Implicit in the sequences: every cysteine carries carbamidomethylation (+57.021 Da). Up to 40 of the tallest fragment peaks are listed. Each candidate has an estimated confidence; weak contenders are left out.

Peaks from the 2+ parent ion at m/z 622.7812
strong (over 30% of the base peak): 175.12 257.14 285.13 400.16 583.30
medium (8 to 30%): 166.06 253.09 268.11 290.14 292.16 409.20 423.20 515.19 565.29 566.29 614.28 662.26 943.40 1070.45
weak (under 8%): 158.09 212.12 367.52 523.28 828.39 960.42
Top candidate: FHDFDHRDR, probability 99%
Elemental formula: C54H73N19O16
Monoisotopic mass: 1243.5483 Da
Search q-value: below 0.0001
Residues the ladder does not order: F1-H2, F4-D5, H6-R7
Peak identities:
158.09 → y1-NH3
175.12 → y1
253.09 → int(HD)
257.14 → a2
285.13 → b2
290.14 → y2
292.16 → y4^2+
400.16 → b3
409.20 → int(DHR)
423.20 → y6^2+
515.19 → int(HDFD)
565.29 → y4-H2O
566.29 → y4-NH3
583.30 → y4
662.26 → b5
828.39 → y6-NH3
943.40 → y7-NH3
960.42 → y7
1070.45 → b8

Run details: Sample from Homo sapiens. Sample conditions: material: primary meningeal cells; extract: tryptic digest, total proteome. Protein cleavage by trypsin. Data acquired on Q Exactive HF.